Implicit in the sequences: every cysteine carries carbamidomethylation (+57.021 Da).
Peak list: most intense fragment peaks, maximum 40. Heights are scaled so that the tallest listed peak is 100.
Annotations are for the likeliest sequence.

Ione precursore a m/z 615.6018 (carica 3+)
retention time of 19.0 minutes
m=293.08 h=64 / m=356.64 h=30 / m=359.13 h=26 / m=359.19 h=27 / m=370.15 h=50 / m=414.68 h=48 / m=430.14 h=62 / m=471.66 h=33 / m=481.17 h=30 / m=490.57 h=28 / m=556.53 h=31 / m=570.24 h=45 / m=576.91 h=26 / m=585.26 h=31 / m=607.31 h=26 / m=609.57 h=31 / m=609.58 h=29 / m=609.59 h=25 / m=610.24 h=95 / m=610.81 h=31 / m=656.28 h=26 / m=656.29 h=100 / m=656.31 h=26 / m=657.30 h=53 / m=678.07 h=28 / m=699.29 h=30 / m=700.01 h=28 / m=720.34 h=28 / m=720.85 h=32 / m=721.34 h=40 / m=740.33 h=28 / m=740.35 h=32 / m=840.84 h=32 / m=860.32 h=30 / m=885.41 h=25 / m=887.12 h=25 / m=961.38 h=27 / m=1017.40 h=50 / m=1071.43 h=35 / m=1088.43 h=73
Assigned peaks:
293.08,b5^2+
414.68,b8^2+
430.14,y6^2+
481.17,y7^2+
570.24,y4
585.26,b5
609.57,prec-H2O^3+
656.29,b6
699.29,y5
740.35,b7-NH3
840.84,b15-H2O^2+
885.41,b9
1017.40,y8
1088.43,y9
Interpretation: GHYLNATAGTCEEMYK - 0.99
Molecular formula: C78H117N21O27S2; Precursor error: -1.8 ppm; Backbone bonds with an ion: 8 of 15; From protein: Ribulose bisphosphate carboxylase large chain (rbcL, P00878); Location: 237-252; Observed mass: 1843.784 Da

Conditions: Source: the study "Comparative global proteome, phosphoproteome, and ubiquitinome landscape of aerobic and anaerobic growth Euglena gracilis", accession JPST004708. The origin of the sample is Euglena gracilis. The digest was prepared with trypsin. Low-resolution MS/MS; allow 0.5 m/z on fragment masses.